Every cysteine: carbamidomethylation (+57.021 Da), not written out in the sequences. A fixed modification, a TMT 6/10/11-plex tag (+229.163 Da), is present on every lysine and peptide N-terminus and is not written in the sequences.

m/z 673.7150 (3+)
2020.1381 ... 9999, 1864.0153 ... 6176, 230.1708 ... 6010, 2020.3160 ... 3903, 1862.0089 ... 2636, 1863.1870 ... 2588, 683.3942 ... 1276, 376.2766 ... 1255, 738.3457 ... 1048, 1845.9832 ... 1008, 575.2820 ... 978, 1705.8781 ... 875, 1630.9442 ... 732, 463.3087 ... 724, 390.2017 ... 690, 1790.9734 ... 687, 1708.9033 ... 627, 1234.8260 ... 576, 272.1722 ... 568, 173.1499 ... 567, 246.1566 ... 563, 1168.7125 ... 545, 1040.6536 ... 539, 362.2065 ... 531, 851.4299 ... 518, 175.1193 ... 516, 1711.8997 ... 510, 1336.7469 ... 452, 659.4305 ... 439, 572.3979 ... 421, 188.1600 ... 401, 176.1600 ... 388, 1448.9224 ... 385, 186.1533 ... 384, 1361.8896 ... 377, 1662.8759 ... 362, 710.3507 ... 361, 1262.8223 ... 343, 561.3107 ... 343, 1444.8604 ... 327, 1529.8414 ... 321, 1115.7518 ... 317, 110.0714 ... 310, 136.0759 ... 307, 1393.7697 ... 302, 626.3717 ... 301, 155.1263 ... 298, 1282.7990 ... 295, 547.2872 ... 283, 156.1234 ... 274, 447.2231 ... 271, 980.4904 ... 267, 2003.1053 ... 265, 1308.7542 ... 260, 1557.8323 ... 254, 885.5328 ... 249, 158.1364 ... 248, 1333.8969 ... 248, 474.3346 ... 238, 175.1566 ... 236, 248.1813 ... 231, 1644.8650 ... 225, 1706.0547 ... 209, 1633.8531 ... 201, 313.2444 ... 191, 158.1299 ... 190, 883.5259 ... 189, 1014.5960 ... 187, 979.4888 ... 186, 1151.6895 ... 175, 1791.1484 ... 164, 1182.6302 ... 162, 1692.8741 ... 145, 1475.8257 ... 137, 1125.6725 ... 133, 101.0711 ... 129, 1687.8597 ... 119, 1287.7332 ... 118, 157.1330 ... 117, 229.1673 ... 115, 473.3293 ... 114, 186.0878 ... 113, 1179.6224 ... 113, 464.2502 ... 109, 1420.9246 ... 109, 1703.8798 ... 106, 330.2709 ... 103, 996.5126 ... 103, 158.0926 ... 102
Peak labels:
| m/z | ion |
|---|---|
| 376.28 | y1 |
| 463.31 | y2 |
| 626.37 | y3 |
| 683.39 | y4 |
| 1040.65 | y5 |
| 1168.71 | y6 |
| 1444.86 | y8 |
| 390.20 | b1 |
| 447.22 | b2 |
| 575.28 | b3 |
| 738.35 | b4 |
| 851.43 | b5 |
| 979.49 | b6 |
| 1336.75 | b7 |
| 1393.77 | b8 |
| 1151.69 | y6-NH3 |
| 362.21 | a1 |
| 547.29 | a3 |
| 710.35 | a4 |
| 1308.75 | a7 |
| 101.07 | Imm-Q |
| 136.08 | Imm-Y |
| 230.17 | whole tag |
Assignment: CGQYIQKGYSK (99%)
Error: +0.2 ppm
Explained intensity: 28%
Cleavages seen: 10 of 10
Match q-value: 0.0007
Protein: Myoferlin (MYOF, Q9NZM1)
Protein positions: 1467-1477
Observed mass: 2018.123 Da
Order not fixed by the main ion series: none

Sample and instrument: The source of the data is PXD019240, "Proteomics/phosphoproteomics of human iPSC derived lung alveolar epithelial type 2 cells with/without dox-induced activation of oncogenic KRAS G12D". The sample under study is from Homo sapiens. Conditions of this sample: strain: iPSC line with NKX2-1 GFP and SFTPC tdTomato reporters; material: iPSC-derived alveolar epithelial type 2 cells; genotype: doxycycline-inducible KRAS G12D in AAVS1; extract: whole proteome; tmt mix: doxycycline vs vehicle. Protease used: trypsin. MS instrument: Q Exactive HF-X. Fragments with a clear isotope pattern were recalculated as singly charged ions.